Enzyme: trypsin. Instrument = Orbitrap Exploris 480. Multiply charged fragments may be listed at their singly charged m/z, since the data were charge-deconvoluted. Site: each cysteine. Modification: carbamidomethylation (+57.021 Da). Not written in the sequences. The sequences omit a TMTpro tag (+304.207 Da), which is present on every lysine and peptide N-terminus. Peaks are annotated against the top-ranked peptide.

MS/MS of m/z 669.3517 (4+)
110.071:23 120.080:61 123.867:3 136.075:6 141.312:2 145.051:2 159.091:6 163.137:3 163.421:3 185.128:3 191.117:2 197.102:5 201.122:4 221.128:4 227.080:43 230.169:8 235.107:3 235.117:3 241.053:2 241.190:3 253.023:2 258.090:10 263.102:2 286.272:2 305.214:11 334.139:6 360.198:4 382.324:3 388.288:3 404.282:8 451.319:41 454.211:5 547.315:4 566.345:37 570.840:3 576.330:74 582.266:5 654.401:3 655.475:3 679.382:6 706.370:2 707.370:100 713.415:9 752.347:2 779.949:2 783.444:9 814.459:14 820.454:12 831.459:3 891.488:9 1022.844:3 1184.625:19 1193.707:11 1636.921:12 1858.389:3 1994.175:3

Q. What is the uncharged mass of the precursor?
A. Computed: 2673.378 Da. Method: (m/z − 1.00728) × 4.

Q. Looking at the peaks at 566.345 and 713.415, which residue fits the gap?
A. The separation is 147.070, consistent with phenylalanine (F) at residue mass 147.068.

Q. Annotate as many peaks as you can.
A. 451.32 y1 +K, 566.35 y2 +D, 713.42 y3 +F, 814.46 y4 +T, 1184.63 y7 +PCL, 404.28 b1 +V, 576.33 b3 +GD, 707.37 b4 +M, 820.45 b5 +I, 891.49 b6 +A, 185.13 int IA, 201.12 int IS, 235.11 int FD-CO, 235.12 int HP, 258.09 int PC, 263.10 int FD, 334.14 int AFD, 110.07 immonium H, 120.08 immonium F, 305.21 tag ion

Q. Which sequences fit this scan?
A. VGDMIAFDISHPCLTFDK
ID confidence: high

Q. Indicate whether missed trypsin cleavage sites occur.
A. Missed sites: 0.